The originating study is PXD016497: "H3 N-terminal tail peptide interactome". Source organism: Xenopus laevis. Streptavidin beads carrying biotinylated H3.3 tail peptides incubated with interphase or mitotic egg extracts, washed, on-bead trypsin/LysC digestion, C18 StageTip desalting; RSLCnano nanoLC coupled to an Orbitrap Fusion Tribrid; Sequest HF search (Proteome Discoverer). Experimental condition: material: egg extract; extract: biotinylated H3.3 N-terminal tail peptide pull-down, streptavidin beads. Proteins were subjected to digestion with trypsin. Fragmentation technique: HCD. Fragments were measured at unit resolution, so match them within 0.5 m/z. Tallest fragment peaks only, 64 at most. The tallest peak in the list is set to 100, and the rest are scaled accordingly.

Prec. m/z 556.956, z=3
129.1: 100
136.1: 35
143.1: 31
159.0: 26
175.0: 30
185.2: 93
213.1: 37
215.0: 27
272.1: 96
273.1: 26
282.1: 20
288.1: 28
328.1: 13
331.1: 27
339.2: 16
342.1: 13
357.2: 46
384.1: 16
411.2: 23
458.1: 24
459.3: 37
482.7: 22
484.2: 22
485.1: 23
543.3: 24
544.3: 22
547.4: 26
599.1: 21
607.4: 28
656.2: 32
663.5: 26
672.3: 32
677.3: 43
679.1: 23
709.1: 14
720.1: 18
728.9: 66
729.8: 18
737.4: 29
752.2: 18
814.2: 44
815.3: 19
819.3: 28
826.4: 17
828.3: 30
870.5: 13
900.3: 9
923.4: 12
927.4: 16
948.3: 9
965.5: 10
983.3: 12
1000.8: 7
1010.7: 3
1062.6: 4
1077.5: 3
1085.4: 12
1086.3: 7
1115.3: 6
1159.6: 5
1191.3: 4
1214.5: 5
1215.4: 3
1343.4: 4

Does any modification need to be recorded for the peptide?
None to report.

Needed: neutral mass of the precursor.
Result 1667.846 Da; calc: (m/z − 1.00728) × 3.

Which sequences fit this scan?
{"IVLEEGTLHATEGSGR": "firm"}

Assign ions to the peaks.
175.0 -> y1, 677.3 -> y7, 339.2 -> y7^2, 814.2 -> y8, 272.1 -> y8^3, 927.4 -> y9, 1085.4 -> y11, 543.3 -> y11^2, 1214.5 -> y12, 1343.4 -> y13, 672.3 -> y13^2, 728.9 -> y14^2, 213.1 -> b2, 215.0 -> y2-17, 663.5 -> y13-18^2, 185.2 -> a2, 815.3 -> y8+i, 1086.3 -> y11+i, 1215.4 -> y12+i

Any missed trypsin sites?
Zero missed sites.

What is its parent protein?
Dihydropyrimidinase-related protein 2 (dpysl2.L, A0A1L8H238), residues 537 to 552 (shared; other genes: 2).